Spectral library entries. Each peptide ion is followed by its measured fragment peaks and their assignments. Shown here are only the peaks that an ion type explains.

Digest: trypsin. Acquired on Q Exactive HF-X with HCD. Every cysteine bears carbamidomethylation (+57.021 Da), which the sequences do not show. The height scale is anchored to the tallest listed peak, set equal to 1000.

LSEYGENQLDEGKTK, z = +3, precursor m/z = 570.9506
(101.073 270) "immonium Q"
(102.057 478) "immonium E"
(129.104 1000) "y1-H2O"
(136.078 520) "immonium Y"
(147.115 516) "y1"
(173.131 610) "a2"
(183.115 240) "b2-H2O"
(201.126 487) "b2"
(248.164 318) "y2"
(609.810 407) "y11++"
(677.358 639) "y6"
(691.345 608) "y12++"
(746.862 227) "y13-H2O++"
(755.865 248) "y13++"
(790.446 449) "y7"
(799.384 531) "y14++"
(1032.544 224) "y9"
Certainty: secure